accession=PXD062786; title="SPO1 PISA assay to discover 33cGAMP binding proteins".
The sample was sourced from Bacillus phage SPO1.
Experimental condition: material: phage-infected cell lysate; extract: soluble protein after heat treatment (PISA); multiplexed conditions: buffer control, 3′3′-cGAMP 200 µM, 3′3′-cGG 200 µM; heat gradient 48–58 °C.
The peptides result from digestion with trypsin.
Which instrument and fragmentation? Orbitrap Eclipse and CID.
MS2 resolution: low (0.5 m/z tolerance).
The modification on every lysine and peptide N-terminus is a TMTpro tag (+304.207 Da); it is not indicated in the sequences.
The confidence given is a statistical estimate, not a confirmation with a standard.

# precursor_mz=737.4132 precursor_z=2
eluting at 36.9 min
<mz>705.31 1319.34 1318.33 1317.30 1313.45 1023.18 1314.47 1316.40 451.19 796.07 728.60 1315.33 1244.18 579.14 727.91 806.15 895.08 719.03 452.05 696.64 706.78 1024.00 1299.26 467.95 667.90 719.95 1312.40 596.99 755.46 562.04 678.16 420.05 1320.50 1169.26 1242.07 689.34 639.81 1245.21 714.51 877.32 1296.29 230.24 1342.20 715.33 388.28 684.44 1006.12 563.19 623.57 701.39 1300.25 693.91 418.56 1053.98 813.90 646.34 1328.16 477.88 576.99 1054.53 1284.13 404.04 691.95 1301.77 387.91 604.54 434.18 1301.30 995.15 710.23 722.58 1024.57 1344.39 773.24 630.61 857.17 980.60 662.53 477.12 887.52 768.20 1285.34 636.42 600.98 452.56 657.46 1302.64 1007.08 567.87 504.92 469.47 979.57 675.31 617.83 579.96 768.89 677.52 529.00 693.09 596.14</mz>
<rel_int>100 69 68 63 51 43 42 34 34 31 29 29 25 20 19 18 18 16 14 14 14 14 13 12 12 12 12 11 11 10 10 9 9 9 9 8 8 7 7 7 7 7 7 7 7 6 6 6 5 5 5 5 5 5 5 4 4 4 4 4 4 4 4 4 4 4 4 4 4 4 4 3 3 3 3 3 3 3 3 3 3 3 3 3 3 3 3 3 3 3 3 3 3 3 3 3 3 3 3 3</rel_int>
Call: M(+31.99)EAQVQK
Posterior probability: 90%
Alternative assignments: -
Modifications: dioxidation on M1
Elemental formula: C50[13C]14H110N12[15N]4O20S
Precursor mass error: -2.4 ppm
Backbone bonds with an ion: 6 of 6
Observed mass: 1472.812 Da
Residues the ladder does not order: none
Marked peaks: {"y1": 451.19, "y1 M+1": 452.05, "b1": 467.95, "y2-NH3": 562.04, "y2": 579.14, "y2 M+1": 579.96, "b2": 596.99, "b3": 667.90, "y3": 678.16, "b4": 796.07, "y4": 806.15, "b5": 895.08, "b6": 1023.18, "b6 M+1": 1024.00}